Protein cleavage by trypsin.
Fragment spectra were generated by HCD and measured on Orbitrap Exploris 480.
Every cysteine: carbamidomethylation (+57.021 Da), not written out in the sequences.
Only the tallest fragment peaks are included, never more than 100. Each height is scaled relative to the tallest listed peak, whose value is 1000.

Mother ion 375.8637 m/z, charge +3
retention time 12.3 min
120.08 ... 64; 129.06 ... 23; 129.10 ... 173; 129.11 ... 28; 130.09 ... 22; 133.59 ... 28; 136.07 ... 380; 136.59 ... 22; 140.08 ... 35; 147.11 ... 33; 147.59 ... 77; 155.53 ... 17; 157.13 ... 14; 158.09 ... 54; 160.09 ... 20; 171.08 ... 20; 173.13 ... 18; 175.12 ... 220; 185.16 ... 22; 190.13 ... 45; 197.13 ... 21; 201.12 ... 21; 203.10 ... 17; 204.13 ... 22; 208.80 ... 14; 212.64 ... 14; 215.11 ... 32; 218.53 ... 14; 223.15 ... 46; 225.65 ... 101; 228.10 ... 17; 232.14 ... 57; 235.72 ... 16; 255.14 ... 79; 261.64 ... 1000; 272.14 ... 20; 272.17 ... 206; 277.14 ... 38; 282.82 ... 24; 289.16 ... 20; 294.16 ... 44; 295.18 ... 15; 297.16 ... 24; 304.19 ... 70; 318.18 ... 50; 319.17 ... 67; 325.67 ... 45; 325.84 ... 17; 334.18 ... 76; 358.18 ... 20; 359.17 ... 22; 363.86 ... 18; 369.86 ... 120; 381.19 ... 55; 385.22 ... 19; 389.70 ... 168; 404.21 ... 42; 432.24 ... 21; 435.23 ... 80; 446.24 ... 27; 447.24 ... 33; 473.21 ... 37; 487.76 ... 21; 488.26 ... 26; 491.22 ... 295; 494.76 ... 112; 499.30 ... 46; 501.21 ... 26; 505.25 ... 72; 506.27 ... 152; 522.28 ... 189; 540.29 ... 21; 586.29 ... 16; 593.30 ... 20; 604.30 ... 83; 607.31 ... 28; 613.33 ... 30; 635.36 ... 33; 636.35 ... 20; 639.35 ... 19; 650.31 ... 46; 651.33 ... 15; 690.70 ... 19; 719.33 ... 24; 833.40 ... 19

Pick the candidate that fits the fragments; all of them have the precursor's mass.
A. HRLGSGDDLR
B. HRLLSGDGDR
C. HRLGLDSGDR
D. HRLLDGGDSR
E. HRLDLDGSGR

Choice E (HRLDLDGSGR).

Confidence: high
What each peak is: {"175.12": "y1", "232.14": "y2", "319.17": "y3", "160.09": "y3^2+", "491.22": "y5", "604.30": "y6", "719.33": "y7", "494.76": "y9^2+", "294.16": "b2", "147.59": "b2^2+", "204.13": "b3^2+", "522.28": "b4", "261.64": "b4^2+", "635.36": "b5", "318.18": "b5^2+", "404.21": "b7^2+", "158.09": "y1-NH3", "215.11": "y2-NH3", "358.18": "y4-H2O", "359.17": "y4-NH3", "473.21": "y5-H2O", "586.29": "y6-H2O", "277.14": "b2-NH3", "505.25": "b4-NH3", "369.86": "p-H2O^3+", "385.22": "int(RLD)", "129.11": "immonium R"}